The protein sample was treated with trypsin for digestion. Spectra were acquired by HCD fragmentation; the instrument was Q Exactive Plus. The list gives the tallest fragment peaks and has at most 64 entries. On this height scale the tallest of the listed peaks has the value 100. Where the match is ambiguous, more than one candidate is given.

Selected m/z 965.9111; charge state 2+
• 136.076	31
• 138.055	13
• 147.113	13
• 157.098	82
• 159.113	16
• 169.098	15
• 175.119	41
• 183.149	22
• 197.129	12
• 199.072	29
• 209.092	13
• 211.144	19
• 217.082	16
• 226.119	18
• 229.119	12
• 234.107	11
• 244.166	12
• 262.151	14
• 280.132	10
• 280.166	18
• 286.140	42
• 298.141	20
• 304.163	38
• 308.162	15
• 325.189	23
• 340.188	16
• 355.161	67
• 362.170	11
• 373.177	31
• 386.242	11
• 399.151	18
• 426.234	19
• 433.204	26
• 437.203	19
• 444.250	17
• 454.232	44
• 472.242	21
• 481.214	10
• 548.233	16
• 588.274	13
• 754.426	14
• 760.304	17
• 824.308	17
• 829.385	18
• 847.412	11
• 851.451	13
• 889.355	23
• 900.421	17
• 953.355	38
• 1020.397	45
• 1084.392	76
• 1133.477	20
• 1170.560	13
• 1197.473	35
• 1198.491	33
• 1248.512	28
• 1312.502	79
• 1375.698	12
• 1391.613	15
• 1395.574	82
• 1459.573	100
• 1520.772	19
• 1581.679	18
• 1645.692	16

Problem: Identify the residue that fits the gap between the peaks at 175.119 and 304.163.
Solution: It works out to 129.044, which fits glutamate (E) (residue mass 129.043).

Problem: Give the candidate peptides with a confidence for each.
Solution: {"GVESVFDIMEM(ox)EDEER": 0.99}

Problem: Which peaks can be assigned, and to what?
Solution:
157.098: b2
175.119: y1
199.072: internal-ES-H2O
217.082: internal-ES
229.119: internal-VE
286.140: b3
304.163: y2
355.161: b4-H2O
362.170: internal-VFD
373.177: b4
433.204: y3
444.250: a5
454.232: b5-H2O
472.242: b5
548.233: y4
824.308: y6
847.412: b8
889.355: y7-CH4SO
953.355: y7
1020.397: y8-CH4SO
1084.392: y8
1133.477: y9-CH4SO
1197.473: y9
1248.512: y10-CH4SO
1312.502: y10
1395.574: y11-CH4SO
1459.573: y11
1581.679: y13-CH4SO
1645.692: y13